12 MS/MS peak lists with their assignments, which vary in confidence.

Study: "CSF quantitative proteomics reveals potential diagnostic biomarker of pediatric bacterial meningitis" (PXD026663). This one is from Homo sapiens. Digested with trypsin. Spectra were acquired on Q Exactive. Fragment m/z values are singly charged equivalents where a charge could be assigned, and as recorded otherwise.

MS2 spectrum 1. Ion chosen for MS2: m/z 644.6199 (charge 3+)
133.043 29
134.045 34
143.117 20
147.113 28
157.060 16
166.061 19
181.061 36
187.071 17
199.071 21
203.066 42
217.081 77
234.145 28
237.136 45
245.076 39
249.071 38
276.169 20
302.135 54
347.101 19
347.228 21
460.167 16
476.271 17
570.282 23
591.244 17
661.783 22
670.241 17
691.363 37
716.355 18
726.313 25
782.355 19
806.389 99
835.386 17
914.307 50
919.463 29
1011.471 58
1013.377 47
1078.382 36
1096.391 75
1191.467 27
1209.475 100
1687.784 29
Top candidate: DESNEHSDVIDSQELSK
Confidence: almost certain, 99%
Chemical formula: C77H122N22O36 | Protein match: Osteopontin (SPP1, P10451) | Position in protein: 252-268
Labelled peaks:
- 147.113: y1
- 217.081: a2
- 234.145: y2
- 245.076: b2
- 302.135: SDV internal
- 347.228: y3
- 460.167: ESNE internal
- 476.271: y4
- 691.363: y6
- 806.389: y7
- 835.386: y15-H2O(2+)
- 914.307: b8
- 919.463: y8
- 1013.377: b9
- 1687.784: y15

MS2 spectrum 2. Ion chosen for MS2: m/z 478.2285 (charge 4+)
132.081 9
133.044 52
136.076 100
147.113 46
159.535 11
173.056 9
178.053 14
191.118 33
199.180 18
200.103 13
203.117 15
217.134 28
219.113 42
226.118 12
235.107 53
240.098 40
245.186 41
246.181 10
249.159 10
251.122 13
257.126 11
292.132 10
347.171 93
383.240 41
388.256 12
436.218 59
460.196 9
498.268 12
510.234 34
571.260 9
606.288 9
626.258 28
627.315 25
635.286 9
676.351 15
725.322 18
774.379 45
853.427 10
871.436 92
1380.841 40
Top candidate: FAQYLQQC(cam)PFEDHVK
Confidence: almost certain, 99%
Chemical formula: C87H124N22O25S | Protein match: Albumin (ALB, P02768) | Position in protein: 51-65
Labelled peaks:
- 133.044: imm(C(cam))
- 136.076: imm(Y)
- 147.113: y1
- 191.118: a2
- 200.103: AQ internal
- 219.113: b2
- 246.181: y2
- 257.126: QQ internal
- 292.132: QY internal
- 347.171: b3
- 383.240: y3
- 436.218: y7(2+)
- 498.268: y4
- 510.234: b4
- 571.260: y9-H2O(2+)
- 606.288: b5-NH3
- 626.258: PFEDH internal
- 627.315: y5
- 635.286: y10-H2O(2+)
- 725.322: PFEDHV internal
- 774.379: y6
- 853.427: y7-H2O
- 871.436: y7

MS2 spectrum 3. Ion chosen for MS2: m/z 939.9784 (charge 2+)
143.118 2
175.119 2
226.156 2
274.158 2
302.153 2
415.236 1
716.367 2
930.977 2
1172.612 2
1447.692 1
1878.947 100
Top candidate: (cam)-LMIYEVSNRPSGVSNR
Confidence: about even, 40%
Labelled peaks:
- 143.118: a1
- 175.119: y1
- 274.158: a2
- 302.153: b2
- 415.236: b3
- 716.367: y7
- 930.977: parent-H2O(2+)
- 1172.612: y11
- 1447.692: y13-NH3
- 1878.947: parent

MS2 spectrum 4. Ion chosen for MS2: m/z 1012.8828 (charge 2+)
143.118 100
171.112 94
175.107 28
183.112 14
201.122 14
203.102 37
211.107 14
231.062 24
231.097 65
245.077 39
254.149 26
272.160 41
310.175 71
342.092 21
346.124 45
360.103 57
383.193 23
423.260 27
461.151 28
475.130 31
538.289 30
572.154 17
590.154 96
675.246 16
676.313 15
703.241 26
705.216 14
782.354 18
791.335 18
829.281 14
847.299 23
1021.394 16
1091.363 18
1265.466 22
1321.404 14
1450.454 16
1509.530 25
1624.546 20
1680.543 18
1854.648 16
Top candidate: AVTEDDEDEDDDKEDEVG
Confidence: almost certain, 99%
Chemical formula: C78H117N19O44 | Protein match: Testican-1 (SPOCK1, Q08629) | Position in protein: 419-436
Labelled peaks:
- 143.118: a2
- 171.112: b2
- 175.107: y2
- 254.149: b3-H2O
- 272.160: b3
- 342.092: EDD-H2O internal
- 346.124: TED internal
- 360.103: EDD internal
- 383.193: b4-H2O
- 461.151: TEDD internal
- 475.130: DDED internal
- 676.313: y6
- 791.335: y7
- 1021.394: y9
- 1265.466: y11
- 1509.530: y13
- 1624.546: y14
- 1854.648: y16

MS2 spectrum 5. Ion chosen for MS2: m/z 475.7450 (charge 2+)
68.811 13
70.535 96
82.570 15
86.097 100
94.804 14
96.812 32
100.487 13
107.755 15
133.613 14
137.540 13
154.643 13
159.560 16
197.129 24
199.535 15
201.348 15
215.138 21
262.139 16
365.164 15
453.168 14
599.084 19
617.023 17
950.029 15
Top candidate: VPTVYEDK
Confidence: less likely, 35%
Labelled peaks:
- 197.129: b2
- 262.139: y2

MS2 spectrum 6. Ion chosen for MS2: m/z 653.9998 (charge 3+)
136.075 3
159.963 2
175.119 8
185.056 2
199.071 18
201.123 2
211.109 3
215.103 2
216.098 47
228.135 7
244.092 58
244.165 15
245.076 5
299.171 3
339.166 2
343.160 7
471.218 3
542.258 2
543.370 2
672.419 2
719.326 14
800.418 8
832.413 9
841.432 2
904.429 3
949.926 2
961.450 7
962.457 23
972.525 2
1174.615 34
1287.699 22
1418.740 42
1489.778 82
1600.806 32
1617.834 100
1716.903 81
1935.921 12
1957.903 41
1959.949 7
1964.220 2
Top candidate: (cam)-GEVQAMLGQSTEELRVR
Confidence: about even, 60%
Alternatives: GE(cam)VQAMLGQSTEELRVR [less likely, 15%]
Same sequence; the site is what is uncertain.
Labelled peaks for the leading candidate:
- 175.119: y1
- 216.098: a2
- 228.135: VQ internal
- 244.092: b2
- 299.171: VQA internal
- 343.160: b3
- 471.218: b4
- 542.258: b5
- 543.370: y4
- 672.419: y5
- 800.418: y14-H2O(2+)
- 1174.615: y10
- 1287.699: y11
- 1418.740: y12
- 1489.778: y13
- 1600.806: y14-NH3
- 1617.834: y14
- 1716.903: y15

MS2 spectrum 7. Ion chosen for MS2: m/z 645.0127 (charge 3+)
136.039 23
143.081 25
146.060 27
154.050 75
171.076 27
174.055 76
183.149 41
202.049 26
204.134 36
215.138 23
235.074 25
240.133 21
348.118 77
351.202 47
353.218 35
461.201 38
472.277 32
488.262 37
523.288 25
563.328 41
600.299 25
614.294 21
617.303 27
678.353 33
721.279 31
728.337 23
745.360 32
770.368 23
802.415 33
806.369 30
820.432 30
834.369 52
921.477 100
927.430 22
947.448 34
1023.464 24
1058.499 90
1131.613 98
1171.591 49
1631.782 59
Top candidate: (cam)-VTLTC(cam)VAPLSGVDFQLR
Confidence: about even, 40%
Labelled peaks:
- 240.133: b2-H2O
- 353.218: b3-H2O
- 472.277: b4
- 563.328: y4
- 614.294: b5-H2O
- 678.353: y5
- 802.415: b7
- 921.477: y8
- 1131.613: y10

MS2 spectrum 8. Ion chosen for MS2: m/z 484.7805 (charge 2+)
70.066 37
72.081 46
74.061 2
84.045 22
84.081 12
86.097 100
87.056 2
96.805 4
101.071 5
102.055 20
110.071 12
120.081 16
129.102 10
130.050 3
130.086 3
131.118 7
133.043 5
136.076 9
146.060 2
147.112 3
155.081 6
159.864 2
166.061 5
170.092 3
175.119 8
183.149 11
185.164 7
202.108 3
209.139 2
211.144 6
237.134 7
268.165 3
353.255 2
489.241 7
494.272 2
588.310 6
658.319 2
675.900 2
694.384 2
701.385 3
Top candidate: no peptide assigned

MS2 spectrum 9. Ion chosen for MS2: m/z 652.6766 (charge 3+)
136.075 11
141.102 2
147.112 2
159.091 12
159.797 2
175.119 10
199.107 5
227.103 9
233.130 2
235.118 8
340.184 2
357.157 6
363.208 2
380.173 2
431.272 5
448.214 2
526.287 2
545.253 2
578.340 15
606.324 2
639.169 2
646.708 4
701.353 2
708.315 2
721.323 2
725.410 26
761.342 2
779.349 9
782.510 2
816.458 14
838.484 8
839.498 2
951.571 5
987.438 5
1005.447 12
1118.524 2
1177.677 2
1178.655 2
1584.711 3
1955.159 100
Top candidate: HPYFYAPELLFFAK(cam)R
Confidence: more likely than not, 75%
Labelled peaks:
- 136.075: imm(Y)
- 175.119: y1
- 199.107: PE-CO internal
- 227.103: PE internal
- 235.118: b2
- 340.184: PEL internal
- 363.208: y5(2+)
- 380.173: b3-H2O
- 431.272: y3
- 545.253: b4
- 578.340: y4
- 708.315: b5
- 725.410: y5
- 761.342: b6-H2O
- 779.349: b6
- 838.484: y6
- 951.571: y7
- 987.438: b8-H2O
- 1005.447: b8
- 1118.524: b9
- 1177.677: y9

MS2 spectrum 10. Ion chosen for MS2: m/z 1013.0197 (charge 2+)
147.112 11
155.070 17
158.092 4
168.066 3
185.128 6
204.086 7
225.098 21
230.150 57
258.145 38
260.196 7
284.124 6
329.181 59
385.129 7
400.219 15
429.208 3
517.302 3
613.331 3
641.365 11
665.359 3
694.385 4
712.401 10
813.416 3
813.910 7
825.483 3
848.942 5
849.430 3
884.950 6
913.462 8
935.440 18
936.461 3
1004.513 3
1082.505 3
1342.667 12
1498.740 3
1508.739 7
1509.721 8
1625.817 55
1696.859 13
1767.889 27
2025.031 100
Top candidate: GTVAAPSVFIFPPSDEQLK plus a sodium ion in place of a proton (+21.982 Da), site not determined
Confidence: highly likely, 90%
Protein match: Immunoglobulin kappa light chain (P0DOX7) | Position in protein: 108-126
Labelled peaks:
- 147.112: y1
- 230.150: a3
- 258.145: b3
- 260.196: y2
- 329.181: b4
- 400.219: b5
- 517.302: y4
- 665.359: b8-H2O
- 813.416: y14(2+)
- 848.942: y15(2+)
- 935.440: y8
- 1004.513: parent-NH3(2+)
- 1082.505: y9
- 1342.667: y11
- 1508.739: b15
- 1625.817: y14
- 1696.859: y15
- 1767.889: y16
- 2025.031: parent

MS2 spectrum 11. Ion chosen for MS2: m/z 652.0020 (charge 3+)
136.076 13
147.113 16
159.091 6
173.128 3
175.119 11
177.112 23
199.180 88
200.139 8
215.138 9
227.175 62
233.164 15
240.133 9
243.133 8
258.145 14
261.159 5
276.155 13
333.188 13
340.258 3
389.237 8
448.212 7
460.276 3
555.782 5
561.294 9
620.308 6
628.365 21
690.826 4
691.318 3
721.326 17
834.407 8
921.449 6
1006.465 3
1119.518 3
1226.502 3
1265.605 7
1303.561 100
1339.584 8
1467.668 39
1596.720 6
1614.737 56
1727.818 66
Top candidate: LLLFSDGNSQGATPAAIEK plus a sodium ion in place of a proton (+21.982 Da), site not determined
Confidence: highly likely, 90%
Protein match: Collagen alpha-1(VI) chain (COL6A1, P12109) | Position in protein: 939-957
Labelled peaks:
- 147.113: y1
- 199.180: a2
- 215.138: IE-CO internal
- 227.175: b2
- 233.164: LF-CO internal
- 240.133: PAA internal
- 243.133: IE internal
- 258.145: y2-H2O
- 261.159: LF internal
- 276.155: y2
- 340.258: b3
- 389.237: y3
- 460.276: y4
- 628.365: y6
- 690.826: y14(2+)
- 1467.668: y15
- 1596.720: y16-H2O
- 1614.737: y16
- 1727.818: y17

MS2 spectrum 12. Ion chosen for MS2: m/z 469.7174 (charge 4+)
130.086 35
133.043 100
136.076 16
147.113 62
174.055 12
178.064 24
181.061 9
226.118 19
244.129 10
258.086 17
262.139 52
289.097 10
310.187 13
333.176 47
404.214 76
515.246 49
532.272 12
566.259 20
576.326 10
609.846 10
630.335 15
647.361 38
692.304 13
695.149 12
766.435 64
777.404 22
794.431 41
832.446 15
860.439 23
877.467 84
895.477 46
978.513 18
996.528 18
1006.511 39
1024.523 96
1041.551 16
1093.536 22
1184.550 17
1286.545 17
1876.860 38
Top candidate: (cam)-RYKAAFTEC(cam)C(cam)QAADK
Confidence: more likely than not, 70%
Labelled peaks:
- 130.086: y1-NH3
- 133.043: imm(C(cam))
- 136.076: imm(Y)
- 147.113: y1
- 244.129: y2-H2O
- 262.139: y2
- 289.097: C(cam)Q internal
- 333.176: y3
- 404.214: y4
- 515.246: y5-NH3
- 532.272: y5
- 576.326: b4
- 630.335: b5-NH3
- 647.361: b5
- 692.304: y6
- 766.435: a6
- 777.404: b6-NH3
- 794.431: b6
- 877.467: b7-H2O
- 895.477: b7
- 996.528: a8
- 1006.511: b8-H2O
- 1024.523: b8
- 1184.550: b9